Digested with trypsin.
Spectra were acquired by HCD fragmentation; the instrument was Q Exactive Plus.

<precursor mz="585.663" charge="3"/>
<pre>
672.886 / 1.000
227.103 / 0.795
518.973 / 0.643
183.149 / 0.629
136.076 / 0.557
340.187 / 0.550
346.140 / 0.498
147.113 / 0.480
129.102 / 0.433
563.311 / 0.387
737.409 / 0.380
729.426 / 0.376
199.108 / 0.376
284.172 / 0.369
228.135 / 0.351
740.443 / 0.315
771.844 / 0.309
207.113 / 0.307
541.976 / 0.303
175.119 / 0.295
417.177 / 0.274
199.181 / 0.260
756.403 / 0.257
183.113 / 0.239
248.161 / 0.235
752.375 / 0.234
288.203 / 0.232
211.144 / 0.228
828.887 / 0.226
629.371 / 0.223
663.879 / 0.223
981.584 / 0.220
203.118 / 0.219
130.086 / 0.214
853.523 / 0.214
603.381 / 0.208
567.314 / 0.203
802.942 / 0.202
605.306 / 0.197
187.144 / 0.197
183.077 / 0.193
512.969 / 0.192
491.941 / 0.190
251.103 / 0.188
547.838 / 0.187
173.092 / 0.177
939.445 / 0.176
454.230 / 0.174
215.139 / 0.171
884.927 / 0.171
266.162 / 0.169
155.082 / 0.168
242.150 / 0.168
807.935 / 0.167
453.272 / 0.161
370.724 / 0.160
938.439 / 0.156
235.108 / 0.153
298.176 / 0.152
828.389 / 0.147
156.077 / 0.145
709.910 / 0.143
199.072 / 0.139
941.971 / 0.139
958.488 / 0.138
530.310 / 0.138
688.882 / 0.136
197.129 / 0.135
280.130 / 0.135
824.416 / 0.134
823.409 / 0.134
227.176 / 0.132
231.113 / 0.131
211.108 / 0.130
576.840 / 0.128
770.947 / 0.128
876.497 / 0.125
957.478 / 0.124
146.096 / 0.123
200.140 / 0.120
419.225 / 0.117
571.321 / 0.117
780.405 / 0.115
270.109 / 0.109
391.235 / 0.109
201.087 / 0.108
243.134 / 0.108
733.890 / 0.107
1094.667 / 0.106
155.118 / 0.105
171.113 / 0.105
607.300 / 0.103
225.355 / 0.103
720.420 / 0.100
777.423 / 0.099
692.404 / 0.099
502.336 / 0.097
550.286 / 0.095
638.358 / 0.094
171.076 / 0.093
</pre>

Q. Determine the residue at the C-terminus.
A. R (arginine).

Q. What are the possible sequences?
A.
1. EAPLSYIQLHTTLIR, 99%

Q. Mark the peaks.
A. [(672.886, "y11(2+)"), (518.973, "y13(3+)"), (136.076, "imm. Y"), (729.426, "y12(2+)"), (740.443, "y6"), (175.119, "y1"), (288.203, "y2"), (629.371, "y10(2+)"), (663.879, "y11-H2O(2+)"), (981.584, "y8"), (853.523, "y7"), (603.381, "y5"), (183.077, "b2-H2O"), (547.838, "y9(2+)"), (173.092, "a2"), (370.724, "y6(2+)"), (298.176, "PLS internal"), (280.130, "b3-H2O"), (201.087, "b2"), (1094.667, "y9"), (720.420, "y12-H2O(2+)"), (502.336, "y4")]
Probably mixed in: INPEILIGC(nem)YHSNPEFVHK [z=4] - y1 147.113, b2 228.135, y2 284.172, b4 454.230, y4 530.310, b5 567.314, y6 756.403, y8 957.478